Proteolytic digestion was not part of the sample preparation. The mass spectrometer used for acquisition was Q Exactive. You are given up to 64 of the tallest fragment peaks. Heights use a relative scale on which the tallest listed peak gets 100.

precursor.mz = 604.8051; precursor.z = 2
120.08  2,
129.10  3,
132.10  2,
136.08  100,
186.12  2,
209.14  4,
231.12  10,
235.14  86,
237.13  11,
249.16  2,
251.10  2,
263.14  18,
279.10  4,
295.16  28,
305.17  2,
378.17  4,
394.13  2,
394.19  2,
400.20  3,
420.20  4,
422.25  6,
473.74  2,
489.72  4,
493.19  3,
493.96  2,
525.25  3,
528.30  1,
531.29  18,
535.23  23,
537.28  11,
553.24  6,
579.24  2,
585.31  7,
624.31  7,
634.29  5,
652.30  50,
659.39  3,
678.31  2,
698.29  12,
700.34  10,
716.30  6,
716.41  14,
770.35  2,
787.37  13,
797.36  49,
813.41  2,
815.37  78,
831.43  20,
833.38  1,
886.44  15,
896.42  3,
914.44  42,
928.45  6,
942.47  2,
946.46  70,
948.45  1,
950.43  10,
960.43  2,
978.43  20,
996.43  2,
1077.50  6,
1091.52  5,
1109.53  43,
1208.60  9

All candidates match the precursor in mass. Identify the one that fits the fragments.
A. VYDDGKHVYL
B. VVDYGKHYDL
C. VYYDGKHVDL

Option A. b and y ions matched: 16 for A, 3 for B and 6 for C.

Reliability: 99%
Peaks accounted for: 132.10: y1, 295.16: y2, 531.29: y4, 659.39: y5, 716.41: y6, 831.43: y7, 946.46: y8, 473.74: y8 2+, 1109.53: y9, 263.14: b2, 378.17: b3, 493.19: b4, 678.31: b6, 815.37: b7, 914.44: b8, 1077.50: b9, 928.45: y8-H2O, 1091.52: y9-H2O, 797.36: b7-H2O, 896.42: b8-H2O, 235.14: a2, 787.37: a7, 886.44: a8, 1208.60: prec, 186.12: int(GK), 209.14: int(HV-CO), 237.13: int(HV), 251.10: int(YD-CO), 279.10: int(YD), 394.13: int(YDD), 400.20: int(HVY), 422.25: int(GKHV), 136.08: imm(Y)